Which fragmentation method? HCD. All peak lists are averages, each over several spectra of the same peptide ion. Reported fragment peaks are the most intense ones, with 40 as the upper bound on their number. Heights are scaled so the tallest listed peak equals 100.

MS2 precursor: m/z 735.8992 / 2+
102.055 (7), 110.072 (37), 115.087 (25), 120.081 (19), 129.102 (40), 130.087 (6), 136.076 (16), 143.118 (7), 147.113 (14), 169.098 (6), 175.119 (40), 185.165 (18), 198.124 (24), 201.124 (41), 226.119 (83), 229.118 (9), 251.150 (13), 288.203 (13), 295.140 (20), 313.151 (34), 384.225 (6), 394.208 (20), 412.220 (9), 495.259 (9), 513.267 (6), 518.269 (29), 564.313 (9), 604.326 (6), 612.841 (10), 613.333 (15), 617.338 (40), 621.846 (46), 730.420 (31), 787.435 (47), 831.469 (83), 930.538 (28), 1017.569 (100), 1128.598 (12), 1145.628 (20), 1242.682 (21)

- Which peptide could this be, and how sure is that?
  1. DIPQSVTIVSQQR	firm, 99%

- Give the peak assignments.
  175.119 [y1]; 198.124 [int PQ-CO]; 201.124 [a2]; 226.119 [int PQ]; 229.118 [b2]; 295.140 [int PQS-H2O]; 313.151 [int PQS]; 412.220 [int PQSV]; 513.267 [int PQSVT]; 518.269 [y4]; 564.313 [y10-H2O++]; 612.841 [y11-H2O++]; 613.333 [y11-NH3++]; 617.338 [y5]; 621.846 [y11++]; 730.420 [y6]; 831.469 [y7]; 930.538 [y8]; 1017.569 [y9]; 1128.598 [y10-NH3]; 1145.628 [y10]; 1242.682 [y11]